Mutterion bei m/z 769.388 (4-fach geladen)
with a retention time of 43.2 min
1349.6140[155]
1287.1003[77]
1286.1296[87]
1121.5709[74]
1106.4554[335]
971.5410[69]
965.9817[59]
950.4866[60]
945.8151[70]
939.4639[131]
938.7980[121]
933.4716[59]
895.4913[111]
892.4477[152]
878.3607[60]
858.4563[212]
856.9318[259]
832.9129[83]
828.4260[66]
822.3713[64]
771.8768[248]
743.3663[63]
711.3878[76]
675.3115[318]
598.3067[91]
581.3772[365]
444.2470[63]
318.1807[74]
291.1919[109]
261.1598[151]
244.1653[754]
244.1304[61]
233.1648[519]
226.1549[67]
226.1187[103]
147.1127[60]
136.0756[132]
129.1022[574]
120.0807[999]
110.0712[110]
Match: FLGFEQVFKNSLTTLPMGGGKGGSDFDPK
Assignment confidence: 90%
PTMs: none | Calculated mass: 3073.5219 Da | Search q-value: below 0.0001 | Taxon: Akkermansia muciniphila | Residues whose order the peaks leave open: F1-L2, F4-L15, P16-D27
Explained peaks: 120.08 Imm-F; 244.17 y2; 129.10 y1-H2O; 233.16 a2; 675.31 y14++; 1349.61 y14; 261.16 b2; 938.80 y27+++; 318.18 b3; 226.15 y2-H2O; 147.11 y1

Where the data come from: Taxonomy: Akkermansia muciniphila ATCC BAA-835. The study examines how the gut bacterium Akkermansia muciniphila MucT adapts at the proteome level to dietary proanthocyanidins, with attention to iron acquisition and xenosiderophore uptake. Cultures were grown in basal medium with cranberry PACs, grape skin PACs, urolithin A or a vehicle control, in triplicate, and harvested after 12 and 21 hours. The sample: strain: MucT (ATCC BAA-835); material: cells; medium: basal medium; treatment: vehicle control; time: 21 h. Digestion enzyme: trypsin. Setup: Orbitrap Exploris 480, HCD.